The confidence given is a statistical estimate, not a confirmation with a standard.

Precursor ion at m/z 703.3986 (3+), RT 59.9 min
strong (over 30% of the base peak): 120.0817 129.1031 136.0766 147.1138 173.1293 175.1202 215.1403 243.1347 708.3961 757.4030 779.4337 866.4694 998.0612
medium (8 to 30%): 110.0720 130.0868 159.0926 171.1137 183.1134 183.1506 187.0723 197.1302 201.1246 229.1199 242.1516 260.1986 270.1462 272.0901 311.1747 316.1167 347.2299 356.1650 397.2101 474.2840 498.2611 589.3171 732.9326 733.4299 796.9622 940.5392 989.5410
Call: LN(deam)SSLQLLEDRLHQLSLK 0.90
Modified residues: deamidation on N2
Chemical formula: C92H158N26O30
Precursor mass error: +4.9 ppm
Bond coverage: 8 of 17
Taxon: Homo sapiens
Identified fragments:
| m/z | ion |
|---|---|
| 708.3961 | y6-NH3 |
| 757.4030 | b7 |
| 129.1031 | y1-H2O |
| 998.0612 | y17++ |
| 215.1403 | internal LE-CO |
| 147.1138 | y1 |
| 243.1347 | internal LE |
| 940.5392 | y16++ |
| 498.2611 | b5-H2O |
| 796.9622 | y13++ |
| 110.0720 | immonium H |
| 130.0868 | y1-NH3 |
| 201.1246 | a2 |
| 733.4299 | y12++ M+1 |
| 989.5410 | y17-NH3++ |
| 229.1199 | b2 |
| 732.9326 | y12++ |
| 347.2299 | y3 |
| 242.1516 | internal LQ |
| 260.1986 | y2 |

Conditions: Organism of origin: Homo sapiens. Method used for fragmentation: HCD.